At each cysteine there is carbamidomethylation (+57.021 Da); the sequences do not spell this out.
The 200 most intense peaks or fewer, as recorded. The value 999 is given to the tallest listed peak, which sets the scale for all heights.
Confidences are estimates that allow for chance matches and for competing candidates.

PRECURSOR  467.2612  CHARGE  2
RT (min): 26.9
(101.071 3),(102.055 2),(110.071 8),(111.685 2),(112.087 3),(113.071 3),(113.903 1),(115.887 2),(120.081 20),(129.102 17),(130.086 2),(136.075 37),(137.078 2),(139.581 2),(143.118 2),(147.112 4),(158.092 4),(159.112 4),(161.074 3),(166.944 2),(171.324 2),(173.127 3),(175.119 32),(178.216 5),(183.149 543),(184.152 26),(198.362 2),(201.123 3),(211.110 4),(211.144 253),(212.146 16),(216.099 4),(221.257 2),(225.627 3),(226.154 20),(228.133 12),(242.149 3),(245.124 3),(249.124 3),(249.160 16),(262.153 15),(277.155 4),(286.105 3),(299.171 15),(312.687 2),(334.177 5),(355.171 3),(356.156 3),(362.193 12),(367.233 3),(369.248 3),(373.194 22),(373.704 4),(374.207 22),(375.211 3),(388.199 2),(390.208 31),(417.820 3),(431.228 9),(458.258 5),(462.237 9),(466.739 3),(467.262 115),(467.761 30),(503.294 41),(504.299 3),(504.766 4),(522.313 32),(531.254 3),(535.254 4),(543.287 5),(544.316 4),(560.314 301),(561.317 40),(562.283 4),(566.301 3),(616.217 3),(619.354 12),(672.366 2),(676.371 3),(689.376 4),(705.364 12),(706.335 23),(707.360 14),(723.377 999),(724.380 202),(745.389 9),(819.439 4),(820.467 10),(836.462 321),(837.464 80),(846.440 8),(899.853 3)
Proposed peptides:
1. PLYGLQSR	high
Chemical formula: C42H68N12O12 | Precursor error: -0.1 ppm | Intensity explained: 91% | Bond coverage: 7 of 7 | Neutral mass: 932.508 Da
Explained peaks: 723.377 y_6, 183.149 a_2, 836.462 y_7, 560.314 y_5, 211.144 b_2, 724.380 y_6 M+1, 467.262 prec²⁺, 837.464 y_7 M+1, 503.294 y_4, 561.317 y_5 M+1, 136.075 immonium Y, 175.119 y_1, 390.208 y_3, 467.761 prec²⁺ M+1, 184.152 a_2 M+1, 374.207 b_3, 249.160 internal LY-CO, 212.146 b_2 M+1, 262.153 y_2, 299.171 internal GLQ, 705.364 y_6-H2O, 362.193 y_6²⁺, 462.237 internal YGLQ, 431.228 b_4, 543.287 y_5-NH3, 334.177 internal LYG, 458.258 prec-H2O²⁺, 158.092 y_1-NH3, 277.155 internal LY, 819.439 y_7-NH3, 544.316 b_5, 216.099 internal QS, 375.211 b_3 M+1, 504.299 y_4 M+1, 242.149 internal LQ, 245.124 y_2-NH3, 101.071 immonium Q, 112.087 immonium R-NH3, 672.366 b_6, 137.078 immonium Y M+1

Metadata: Instrument: Orbitrap Fusion ETD (fragmentation by HCD). Sample: chemically synthesised peptides.